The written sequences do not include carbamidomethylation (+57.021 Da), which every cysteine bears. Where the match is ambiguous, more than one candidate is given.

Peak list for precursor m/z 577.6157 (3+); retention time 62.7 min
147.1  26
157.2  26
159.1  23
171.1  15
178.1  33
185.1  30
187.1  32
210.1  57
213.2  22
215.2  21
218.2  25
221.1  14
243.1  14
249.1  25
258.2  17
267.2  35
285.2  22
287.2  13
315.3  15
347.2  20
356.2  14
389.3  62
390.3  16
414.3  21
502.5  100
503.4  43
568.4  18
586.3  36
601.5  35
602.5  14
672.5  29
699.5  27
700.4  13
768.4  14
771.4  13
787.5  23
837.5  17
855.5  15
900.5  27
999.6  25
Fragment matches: 147.1 -> y1 +K; 218.2 -> y2 +A; 389.3 -> y4 +GN; 502.5 -> y5 +L; 601.5 -> y6 +V; 672.5 -> y7 +A; 787.5 -> y8 +D; 267.2 -> b2 +EH; 414.3 -> b3 +F; 586.3 -> b5 +GD; 699.5 -> b6 +L; 315.3 -> y3-NH3; 249.1 -> b2-H2O; 568.4 -> b5-H2O; 768.4 -> b7-H2O; 855.5 -> b8-H2O; 390.3 -> y4 isotope; 503.4 -> y5 isotope; 602.5 -> y6 isotope
Matches:
  EHFGDLSSADAVLGNAK	very high
PTMs: none; Formula: C74H115N21O27; Theoretical neutral mass: 1729.8271 Da

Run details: The proteins underwent trypsin digestion. Method used for fragmentation: HCD. Fragment m/z values are accurate only to about 0.5.